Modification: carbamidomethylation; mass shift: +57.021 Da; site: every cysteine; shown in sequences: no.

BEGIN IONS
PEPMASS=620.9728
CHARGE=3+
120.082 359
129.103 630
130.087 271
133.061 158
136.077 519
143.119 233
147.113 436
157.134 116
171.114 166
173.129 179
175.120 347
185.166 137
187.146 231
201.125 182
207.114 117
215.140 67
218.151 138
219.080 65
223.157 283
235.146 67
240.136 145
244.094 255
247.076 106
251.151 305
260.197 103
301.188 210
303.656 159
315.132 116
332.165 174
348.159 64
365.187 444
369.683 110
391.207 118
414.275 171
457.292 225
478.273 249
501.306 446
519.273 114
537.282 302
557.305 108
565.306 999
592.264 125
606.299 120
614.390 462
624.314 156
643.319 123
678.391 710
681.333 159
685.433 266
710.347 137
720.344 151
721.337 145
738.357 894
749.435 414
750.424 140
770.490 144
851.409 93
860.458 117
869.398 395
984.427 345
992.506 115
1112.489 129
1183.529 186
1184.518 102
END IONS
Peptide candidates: {"HIGTQSGGMDQAISIM[+15.9949]AK": "high"}
Modifications: oxidation on M16
Precursor mass error: +5.2 ppm
Matched intensity: 76%
Bond coverage: 14 of 17
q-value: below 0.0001
Precursor neutral mass: 1859.897 Da
Order not fixed by the main ion series: H1-I2, G3-Q5
Annotation: 129.103 (y1-H2O), 130.087 (y1-NH3), 143.119 (int(IG-CO)), 147.113 (y1), 171.114 (int(IG)), 201.125 (y2-NH3), 218.151 (y2), 219.080 (int(M[+15.9949]A)), 223.157 (a2), 244.094 (int(DQ)), 247.076 (int(MD)), 251.151 (b2), 301.188 (y3-CH4SO), 303.656 (b6-H2O^2+), 315.132 (int(DQA)), 332.165 (b7-H2O^2+), 348.159 (y3-NH3), 365.187 (y3), 369.683 (b8^2+), 391.207 (b4-H2O), 414.275 (y4-CH4SO), 478.273 (y4), 501.306 (y5-CH4SO), 519.273 (b5-H2O), 537.282 (b5), 565.306 (y5), 592.264 (b12^2+), 606.299 (b6-H2O), 614.390 (y6-CH4SO), 624.314 (b6), 678.391 (y6), 681.333 (b7), 685.433 (y7-CH4SO), 720.344 (b8-H2O), 721.337 (b8-NH3), 738.357 (b8), 749.435 (y7), 860.458 (y8-NH3), 869.398 (b9), 984.427 (b10), 992.506 (y9), 1112.489 (b11), 1183.529 (b12)

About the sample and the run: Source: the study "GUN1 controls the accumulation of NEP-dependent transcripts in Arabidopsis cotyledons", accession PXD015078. Sample origin: Arabidopsis thaliana. Proteins were subjected to digestion with trypsin. The spectra were recorded on Q Exactive.